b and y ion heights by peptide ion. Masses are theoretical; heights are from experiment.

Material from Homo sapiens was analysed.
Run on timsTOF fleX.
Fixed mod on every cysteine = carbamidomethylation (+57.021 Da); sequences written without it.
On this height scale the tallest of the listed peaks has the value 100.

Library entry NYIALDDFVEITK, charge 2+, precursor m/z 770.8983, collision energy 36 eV
851.451	33	y7
966.478	45	y8
1079.562	66	y9
1150.599	100	y10
1263.683	72	y11

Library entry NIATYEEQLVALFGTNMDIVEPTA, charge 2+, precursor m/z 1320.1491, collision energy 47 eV
875.418	45	y8
949.426	37	b8
989.461	82	y9
1062.510	12	b9
1090.509	24	y10
1147.530	25	y11
1161.579	100	b10
1232.616	49	b11

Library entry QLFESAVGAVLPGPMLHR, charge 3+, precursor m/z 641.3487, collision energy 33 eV
775.398	24	b7
807.429	69	y7
832.420	17	b8
903.457	20	b9
920.513	19	y8
1002.525	100	b10

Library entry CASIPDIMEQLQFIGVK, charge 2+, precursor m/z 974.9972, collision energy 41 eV
432.191	100	b4
757.355	26	b7
932.556	59	y8
1017.438	29	b9
1061.599	31	y9
1192.639	31	y10

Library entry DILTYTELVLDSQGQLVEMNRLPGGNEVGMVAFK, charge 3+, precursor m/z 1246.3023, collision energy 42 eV
860.437	14	y16^2
924.958	36	y17^2
949.488	28	b8
974.493	100	y18^2
994.503	13	y9
1031.035	54	y19^2
1048.556	37	b9
1051.524	41	y10
1095.064	77	y20^2
1108.546	37	y11
1123.575	65	y21^2
1161.640	95	b10
1315.181	53	b23^2

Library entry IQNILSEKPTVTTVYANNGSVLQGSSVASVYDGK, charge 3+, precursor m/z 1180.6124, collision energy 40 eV
879.985	73	b16^2
925.463	73	y9
1008.487	71	y20^2
1066.055	91	b20^2
1069.516	100	y11

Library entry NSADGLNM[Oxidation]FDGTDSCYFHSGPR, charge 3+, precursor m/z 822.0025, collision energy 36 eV
823.339	45	y14^2
863.416	46	y7
896.856	49	y15^2
953.878	100	y16^2
966.399	44	b9
1010.420	52	y17^2
1023.447	28	y8
1024.891	61	b18^2
1038.931	71	y18^2
1081.426	46	b10
1096.444	47	y19^2
1110.479	38	y9
1131.963	58	y20^2
1138.447	36	b11

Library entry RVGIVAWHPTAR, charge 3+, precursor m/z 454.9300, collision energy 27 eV
581.315	19	y5
782.467	15	b7
838.432	100	y7
919.526	37	b8
937.500	42	y8
1107.606	25	y10

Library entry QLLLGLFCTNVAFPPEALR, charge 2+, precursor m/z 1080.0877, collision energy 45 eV
829.457	80	y7
900.494	85	y8
945.523	100	b8
999.562	65	y9
1259.682	43	b11

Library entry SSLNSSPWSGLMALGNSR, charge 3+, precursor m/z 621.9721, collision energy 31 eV
748.377	47	y7
918.483	24	y9
946.427	40	b9
1003.448	100	b10
1005.515	81	y10
1116.532	94	b11
1247.573	85	b12

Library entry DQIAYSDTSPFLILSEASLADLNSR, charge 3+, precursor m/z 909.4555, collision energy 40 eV
604.305	6	y5
678.309	20	b6
873.475	24	y16^2
875.458	28	y8
894.384	6	b8
916.991	26	y17^2
946.495	100	y9
967.515	40	y18^2
981.416	31	b9
1025.029	7	y19^2
1068.545	20	y20^2
1075.538	44	y10
1150.076	14	y21^2
1162.570	32	y11
1275.654	18	y12
1451.705	7	b13

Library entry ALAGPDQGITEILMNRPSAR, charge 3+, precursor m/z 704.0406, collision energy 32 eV
586.342	45	y5
793.428	47	y14^2
899.467	100	y16^2
927.978	47	y17^2
963.497	50	y18^2

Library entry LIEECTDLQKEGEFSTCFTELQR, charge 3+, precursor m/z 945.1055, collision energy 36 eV
930.433	100	y15^2
953.451	65	y7
986.975	54	y16^2
1020.948	96	b17^2
1044.489	60	y17^2
1054.499	39	y8
1141.531	12	y9

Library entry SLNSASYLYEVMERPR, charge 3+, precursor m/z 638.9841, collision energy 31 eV
723.331	97	b7
787.424	15	y6
857.914	100	y14^2
914.457	95	y15^2
1192.614	98	y9